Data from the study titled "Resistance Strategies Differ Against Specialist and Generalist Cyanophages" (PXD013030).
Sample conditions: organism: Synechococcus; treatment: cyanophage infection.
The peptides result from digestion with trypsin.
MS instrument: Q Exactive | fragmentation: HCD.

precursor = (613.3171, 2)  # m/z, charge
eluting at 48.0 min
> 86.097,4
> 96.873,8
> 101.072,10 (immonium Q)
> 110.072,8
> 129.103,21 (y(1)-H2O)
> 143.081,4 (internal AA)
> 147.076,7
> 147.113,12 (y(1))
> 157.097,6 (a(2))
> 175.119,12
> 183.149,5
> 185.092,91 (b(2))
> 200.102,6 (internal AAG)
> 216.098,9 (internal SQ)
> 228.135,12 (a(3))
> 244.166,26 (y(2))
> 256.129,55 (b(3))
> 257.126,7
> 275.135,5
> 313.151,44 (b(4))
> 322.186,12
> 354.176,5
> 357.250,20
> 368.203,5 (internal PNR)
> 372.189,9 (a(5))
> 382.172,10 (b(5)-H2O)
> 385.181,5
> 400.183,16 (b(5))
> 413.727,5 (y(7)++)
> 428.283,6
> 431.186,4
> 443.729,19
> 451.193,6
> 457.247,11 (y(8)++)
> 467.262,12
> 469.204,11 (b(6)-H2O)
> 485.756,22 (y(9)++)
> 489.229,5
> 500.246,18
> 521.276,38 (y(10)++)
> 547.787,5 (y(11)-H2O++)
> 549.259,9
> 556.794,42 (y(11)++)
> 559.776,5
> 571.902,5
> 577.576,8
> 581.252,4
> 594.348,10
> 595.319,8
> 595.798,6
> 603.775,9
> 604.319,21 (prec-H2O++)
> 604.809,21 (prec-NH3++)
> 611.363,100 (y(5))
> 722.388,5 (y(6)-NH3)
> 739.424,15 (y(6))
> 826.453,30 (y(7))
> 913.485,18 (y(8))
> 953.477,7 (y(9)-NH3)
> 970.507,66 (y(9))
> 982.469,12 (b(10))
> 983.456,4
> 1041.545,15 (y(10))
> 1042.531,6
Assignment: [Acetyl]-AAAGSSQPNRPK [99%]
Modifications: acetylation on the N-terminus | Calculated monoisotopic mass: 1224.6211 Da | Precursor mass error: -1.2 ppm | Bonds covered: 9 of 11 | Measured neutral mass: 1224.620 Da | Order not fixed by the main ion series: P8-R10